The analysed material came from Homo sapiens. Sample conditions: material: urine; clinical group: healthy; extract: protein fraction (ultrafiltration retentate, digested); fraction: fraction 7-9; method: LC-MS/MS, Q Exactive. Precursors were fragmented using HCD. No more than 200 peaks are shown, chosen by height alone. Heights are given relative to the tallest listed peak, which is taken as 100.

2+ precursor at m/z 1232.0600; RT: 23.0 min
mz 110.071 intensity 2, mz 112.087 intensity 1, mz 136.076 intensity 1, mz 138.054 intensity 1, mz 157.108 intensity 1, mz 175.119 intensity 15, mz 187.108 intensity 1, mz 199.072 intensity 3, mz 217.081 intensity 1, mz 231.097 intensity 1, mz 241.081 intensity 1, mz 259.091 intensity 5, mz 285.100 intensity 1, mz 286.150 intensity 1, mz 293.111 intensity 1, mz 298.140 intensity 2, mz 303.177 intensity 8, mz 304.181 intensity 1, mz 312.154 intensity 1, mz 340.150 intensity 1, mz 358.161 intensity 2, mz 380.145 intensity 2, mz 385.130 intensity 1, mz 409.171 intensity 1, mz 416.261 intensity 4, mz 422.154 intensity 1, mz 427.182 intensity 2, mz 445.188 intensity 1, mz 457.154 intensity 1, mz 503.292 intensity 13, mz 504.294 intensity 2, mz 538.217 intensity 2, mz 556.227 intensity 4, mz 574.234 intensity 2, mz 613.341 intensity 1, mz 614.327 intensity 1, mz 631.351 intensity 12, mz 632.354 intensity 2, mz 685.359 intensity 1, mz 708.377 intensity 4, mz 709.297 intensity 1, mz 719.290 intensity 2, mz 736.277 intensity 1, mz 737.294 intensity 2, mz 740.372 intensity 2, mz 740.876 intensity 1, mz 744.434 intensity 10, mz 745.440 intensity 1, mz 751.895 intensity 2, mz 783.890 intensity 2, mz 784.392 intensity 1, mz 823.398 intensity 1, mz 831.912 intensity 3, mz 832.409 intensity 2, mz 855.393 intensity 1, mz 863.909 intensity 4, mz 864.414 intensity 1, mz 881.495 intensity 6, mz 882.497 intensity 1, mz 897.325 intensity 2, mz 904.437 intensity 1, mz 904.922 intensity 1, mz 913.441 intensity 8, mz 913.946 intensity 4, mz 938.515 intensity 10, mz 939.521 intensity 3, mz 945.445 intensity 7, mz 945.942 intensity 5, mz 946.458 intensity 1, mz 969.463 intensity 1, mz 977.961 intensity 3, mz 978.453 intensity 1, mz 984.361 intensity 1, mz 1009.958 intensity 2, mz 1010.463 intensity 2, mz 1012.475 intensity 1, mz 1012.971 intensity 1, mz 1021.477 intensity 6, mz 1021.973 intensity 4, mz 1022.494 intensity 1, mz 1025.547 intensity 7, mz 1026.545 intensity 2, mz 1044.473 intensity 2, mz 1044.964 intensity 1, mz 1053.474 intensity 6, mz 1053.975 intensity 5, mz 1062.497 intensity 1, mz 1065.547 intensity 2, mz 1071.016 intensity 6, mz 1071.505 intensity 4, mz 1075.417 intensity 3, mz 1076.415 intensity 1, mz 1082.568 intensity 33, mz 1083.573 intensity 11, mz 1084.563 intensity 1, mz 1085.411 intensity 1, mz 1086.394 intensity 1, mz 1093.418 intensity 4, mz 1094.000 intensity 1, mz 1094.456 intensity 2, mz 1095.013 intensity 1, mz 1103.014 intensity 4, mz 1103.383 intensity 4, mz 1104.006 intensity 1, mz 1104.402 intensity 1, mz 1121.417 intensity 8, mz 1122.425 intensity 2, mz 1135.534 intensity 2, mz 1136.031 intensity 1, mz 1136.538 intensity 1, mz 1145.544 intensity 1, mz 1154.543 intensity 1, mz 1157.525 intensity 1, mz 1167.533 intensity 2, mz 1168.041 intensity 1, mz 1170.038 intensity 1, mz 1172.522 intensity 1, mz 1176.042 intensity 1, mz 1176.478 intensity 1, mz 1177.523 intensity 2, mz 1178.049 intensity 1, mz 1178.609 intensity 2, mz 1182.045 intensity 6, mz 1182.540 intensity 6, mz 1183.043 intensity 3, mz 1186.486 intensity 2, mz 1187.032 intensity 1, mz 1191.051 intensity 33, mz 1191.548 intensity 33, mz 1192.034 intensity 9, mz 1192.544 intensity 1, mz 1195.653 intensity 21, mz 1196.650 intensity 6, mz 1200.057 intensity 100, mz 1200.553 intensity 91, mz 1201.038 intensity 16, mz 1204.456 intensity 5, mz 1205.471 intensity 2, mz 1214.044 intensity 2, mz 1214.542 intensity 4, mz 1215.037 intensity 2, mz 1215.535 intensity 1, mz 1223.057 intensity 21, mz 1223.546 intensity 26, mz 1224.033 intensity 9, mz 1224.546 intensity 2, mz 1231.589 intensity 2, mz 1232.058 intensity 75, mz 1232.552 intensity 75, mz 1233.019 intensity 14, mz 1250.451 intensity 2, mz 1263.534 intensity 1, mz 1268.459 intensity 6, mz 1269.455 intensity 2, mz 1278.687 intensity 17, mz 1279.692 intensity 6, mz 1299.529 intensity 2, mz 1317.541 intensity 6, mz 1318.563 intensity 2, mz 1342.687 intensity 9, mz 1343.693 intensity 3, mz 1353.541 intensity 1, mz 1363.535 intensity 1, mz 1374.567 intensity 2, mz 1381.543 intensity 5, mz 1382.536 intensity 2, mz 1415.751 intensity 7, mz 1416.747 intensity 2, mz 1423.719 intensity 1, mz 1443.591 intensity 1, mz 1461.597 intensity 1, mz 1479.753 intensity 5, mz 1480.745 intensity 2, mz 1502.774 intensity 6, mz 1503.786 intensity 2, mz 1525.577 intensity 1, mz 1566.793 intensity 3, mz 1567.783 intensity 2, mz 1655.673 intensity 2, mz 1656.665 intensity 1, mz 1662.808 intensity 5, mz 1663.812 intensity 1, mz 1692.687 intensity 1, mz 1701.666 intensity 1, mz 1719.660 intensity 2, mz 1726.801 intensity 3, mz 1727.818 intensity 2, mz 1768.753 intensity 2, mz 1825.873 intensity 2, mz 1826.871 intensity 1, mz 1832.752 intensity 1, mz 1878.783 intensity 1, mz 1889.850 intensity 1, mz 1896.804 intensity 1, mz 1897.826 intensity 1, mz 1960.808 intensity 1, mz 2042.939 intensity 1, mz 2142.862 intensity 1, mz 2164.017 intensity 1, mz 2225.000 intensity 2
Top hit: EEVSEYC(cam)SHM(ox)IGSGHLQSLQR 99%
Error: +4.1 ppm | Intensity explained: 78% | Measured neutral mass: 2462.105 Da | Order not fixed by the main ion series: none
Fragment ions:
110.071,immonium H
112.087,immonium R-NH3
136.076,immonium Y
157.108,y(1)-H2O
175.119,y(1)
187.108,int VS
199.072,int SE-H2O
217.081,int SE
231.097,a(2)
241.081,b(2)-H2O
259.091,b(2)
285.100,int HM(ox)
286.150,y(2)-NH3
293.111,int EY
303.177,y(2)
304.181,y(2) isotope
340.150,b(3)-H2O
358.161,b(3)
380.145,int SEY
385.130,int C(cam)SH
416.261,y(3)
427.182,b(4)-H2O
445.188,b(4)
503.292,y(4)
504.294,y(4) isotope
556.227,b(5)-H2O
574.234,b(5)
613.341,y(5)-H2O
614.327,y(5)-NH3
631.351,y(5)
632.354,y(5) isotope
708.377,y(13)-CH4SO(2+)
719.290,b(6)-H2O
737.294,b(6)
740.372,y(13)(2+)
740.876,y(13)(2+) isotope
744.434,y(6)
745.440,y(6) isotope
751.895,y(14)-CH4SO(2+)
783.890,y(14)(2+)
784.392,y(14)(2+) isotope
831.912,y(15)-CH4SO(2+)
832.409,y(15)-CH4SO(2+) isotope
855.393,y(15)-NH3(2+)
863.909,y(15)(2+)
864.414,y(15)(2+) isotope
881.495,y(7)
882.497,y(7) isotope
897.325,b(7)
913.441,y(16)-CH4SO(2+)
913.946,y(16)-CH4SO(2+) isotope
938.515,y(8)
939.521,y(8) isotope
945.445,y(16)(2+)
945.942,y(16)(2+) isotope
977.961,y(17)-CH4SO(2+)
984.361,b(8)
1009.958,y(17)(2+)
1010.463,y(17)(2+) isotope
1021.477,y(18)-CH4SO(2+)
1021.973,y(18)-CH4SO(2+) isotope
1025.547,y(9)
1026.545,y(9) isotope
1044.473,y(18)-H2O(2+)
1053.474,y(18)(2+)
1053.975,y(18)(2+) isotope
1065.547,y(10)-NH3
1071.016,y(19)-CH4SO(2+)
1082.568,y(10)
1083.573,y(10) isotope
1093.418,a(9)
1094.000,y(19)-H2O(2+)
1103.014,y(19)(2+)
1121.417,b(9)
1122.425,b(9) isotope
1135.534,y(20)-CH4SO(2+)
1136.031,y(20)-CH4SO(2+) isotope
1136.538,y(20)-CH4SO(2+) 2nd isotope
1167.533,y(20)(2+)
1168.041,y(20)(2+) isotope
1195.653,y(11)
1196.650,y(11) isotope
1200.057,parent-CH4SO(2+)
1200.553,parent-CH4SO(2+) isotope
1204.456,b(10)-CH4SO
1223.057,parent-H2O(2+)
1232.058,parent(2+)
1232.552,parent(2+) isotope
1250.451,b(10)-H2O
1268.459,b(10)
1269.455,b(10) isotope
1278.687,y(12)-CH4SO
1279.692,y(12)-CH4SO isotope
1317.541,b(11)-CH4SO
1342.687,y(12)
1343.693,y(12) isotope
1353.541,a(11)
1363.535,b(11)-H2O
1374.567,b(12)-CH4SO
1381.543,b(11)
1382.536,b(11) isotope
1415.751,y(13)-CH4SO
1416.747,y(13)-CH4SO isotope
1461.597,b(13)-CH4SO
1479.753,y(13)
1480.745,y(13) isotope
1502.774,y(14)-CH4SO
1503.786,y(14)-CH4SO isotope
1525.577,b(13)
1566.793,y(14)
1567.783,y(14) isotope
1655.673,b(15)-CH4SO
1656.665,b(15)-CH4SO isotope
1662.808,y(15)-CH4SO
1663.812,y(15)-CH4SO isotope
1701.666,b(15)-H2O
1719.660,b(15)
1726.801,y(15)
1727.818,y(15) isotope
1768.753,b(16)-CH4SO
1825.873,y(16)-CH4SO
1826.871,y(16)-CH4SO isotope
1832.752,b(16)
1889.850,y(16)
1896.804,b(17)-CH4SO
1960.808,b(17)
2225.000,b(20)-CH4SO